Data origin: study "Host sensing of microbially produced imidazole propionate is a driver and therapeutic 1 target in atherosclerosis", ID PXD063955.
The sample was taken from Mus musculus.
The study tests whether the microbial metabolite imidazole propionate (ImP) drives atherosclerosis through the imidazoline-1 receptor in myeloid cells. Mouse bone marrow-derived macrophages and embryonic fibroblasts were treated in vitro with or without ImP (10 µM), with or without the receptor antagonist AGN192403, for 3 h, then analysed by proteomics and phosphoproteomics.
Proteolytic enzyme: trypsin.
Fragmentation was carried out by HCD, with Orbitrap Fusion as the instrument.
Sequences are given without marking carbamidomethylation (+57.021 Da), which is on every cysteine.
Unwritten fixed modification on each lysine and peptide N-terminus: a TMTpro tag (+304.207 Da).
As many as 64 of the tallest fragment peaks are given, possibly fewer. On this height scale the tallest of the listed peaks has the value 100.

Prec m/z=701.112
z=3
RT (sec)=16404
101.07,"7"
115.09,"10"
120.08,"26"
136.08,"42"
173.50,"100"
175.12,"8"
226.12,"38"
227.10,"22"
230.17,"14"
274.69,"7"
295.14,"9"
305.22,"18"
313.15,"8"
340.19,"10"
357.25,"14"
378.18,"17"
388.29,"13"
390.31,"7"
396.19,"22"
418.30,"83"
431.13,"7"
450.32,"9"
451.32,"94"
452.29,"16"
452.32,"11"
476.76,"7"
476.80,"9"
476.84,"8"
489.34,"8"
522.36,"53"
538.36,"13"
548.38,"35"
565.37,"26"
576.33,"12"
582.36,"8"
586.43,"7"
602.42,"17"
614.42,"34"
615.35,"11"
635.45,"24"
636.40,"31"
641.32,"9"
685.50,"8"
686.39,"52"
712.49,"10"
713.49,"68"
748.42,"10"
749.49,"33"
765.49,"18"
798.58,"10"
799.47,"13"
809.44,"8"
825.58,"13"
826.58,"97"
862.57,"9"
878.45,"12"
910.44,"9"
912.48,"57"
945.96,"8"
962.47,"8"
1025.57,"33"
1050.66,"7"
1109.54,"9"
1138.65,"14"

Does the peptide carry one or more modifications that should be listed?
No modifications to list.

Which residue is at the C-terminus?
Residue: lysine (K).

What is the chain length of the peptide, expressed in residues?
14 residues in total.

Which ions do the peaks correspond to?
451.32: y1; 522.36: y2; 635.45: y3; 749.49: y4; 862.57: y5; 1050.66: y7; 418.30: b1; 614.42: b3; 713.49: b4; 826.58: b5; 390.31: a1; 586.43: a3; 685.50: a4; 798.58: a5; 295.14: int PQS-H2O; 313.15: int PQS; 101.07: imm Q; 305.22: cleaved tag

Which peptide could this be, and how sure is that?
  LPVVLPQSTLNLAK - 0.99

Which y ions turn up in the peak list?
y1, y2, y3, y4, y5 and y7.